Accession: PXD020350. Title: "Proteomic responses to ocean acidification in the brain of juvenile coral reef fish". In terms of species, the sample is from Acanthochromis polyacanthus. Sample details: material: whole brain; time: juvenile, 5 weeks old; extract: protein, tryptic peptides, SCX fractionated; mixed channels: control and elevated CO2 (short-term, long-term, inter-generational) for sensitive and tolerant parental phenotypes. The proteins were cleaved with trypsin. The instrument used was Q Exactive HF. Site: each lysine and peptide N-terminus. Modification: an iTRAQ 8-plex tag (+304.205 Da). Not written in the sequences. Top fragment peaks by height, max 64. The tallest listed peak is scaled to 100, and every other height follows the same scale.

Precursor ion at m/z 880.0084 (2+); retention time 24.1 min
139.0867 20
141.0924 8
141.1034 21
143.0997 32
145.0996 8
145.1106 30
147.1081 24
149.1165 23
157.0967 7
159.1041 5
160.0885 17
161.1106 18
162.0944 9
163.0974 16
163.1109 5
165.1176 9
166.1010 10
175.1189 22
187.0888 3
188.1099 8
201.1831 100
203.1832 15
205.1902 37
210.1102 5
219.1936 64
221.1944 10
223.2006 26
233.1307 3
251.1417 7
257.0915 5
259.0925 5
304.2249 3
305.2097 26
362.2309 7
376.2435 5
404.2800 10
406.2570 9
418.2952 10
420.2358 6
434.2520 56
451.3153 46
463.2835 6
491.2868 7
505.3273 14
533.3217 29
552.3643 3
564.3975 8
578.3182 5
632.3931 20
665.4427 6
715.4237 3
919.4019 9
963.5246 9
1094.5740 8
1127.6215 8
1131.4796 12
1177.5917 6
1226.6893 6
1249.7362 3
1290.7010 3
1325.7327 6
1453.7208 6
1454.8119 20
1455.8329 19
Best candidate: EVVTTEMTLK, probability 0.99
PTMs: only the fixed ones | Calculated monoisotopic mass: 1758.0058 Da | Explained intensity: 26% | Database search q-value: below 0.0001 | Stretches of unproven order: T4-E6
Assignments:
139.0867 20 n/a
141.0924 8 n/a
141.1034 21 n/a
143.0997 32 n/a
145.0996 8 n/a
145.1106 30 n/a
147.1081 24 n/a
149.1165 23 n/a
157.0967 7 n/a
159.1041 5 n/a
160.0885 17 n/a
161.1106 18 n/a
162.0944 9 n/a
163.0974 16 n/a
163.1109 5 n/a
165.1176 9 n/a
166.1010 10 n/a
175.1189 22 n/a
187.0888 3 n/a
188.1099 8 n/a
201.1831 100 n/a
203.1832 15 n/a
205.1902 37 n/a
210.1102 5 n/a
219.1936 64 n/a
221.1944 10 n/a
223.2006 26 n/a
233.1307 3 n/a
251.1417 7 n/a
257.0915 5 n/a
259.0925 5 n/a
304.2249 3 n/a
305.2097 26 tag ion
362.2309 7 n/a
376.2435 5 n/a
404.2800 10 n/a
406.2570 9 a1
418.2952 10 n/a
420.2358 6 n/a
434.2520 56 b1
451.3153 46 y1
463.2835 6 n/a
491.2868 7 n/a
505.3273 14 a2
533.3217 29 b2
552.3643 3 n/a
564.3975 8 y2
578.3182 5 n/a
632.3931 20 b3
665.4427 6 y3
715.4237 3 b4-H2O
919.4019 9 n/a
963.5246 9 b6
1094.5740 8 b7
1127.6215 8 y7
1131.4796 12 n/a
1177.5917 6 b8-H2O
1226.6893 6 y8
1249.7362 3 n/a
1290.7010 3 n/a
1325.7327 6 n/a
1453.7208 6 n/a
1454.8119 20 n/a
1455.8329 19 n/a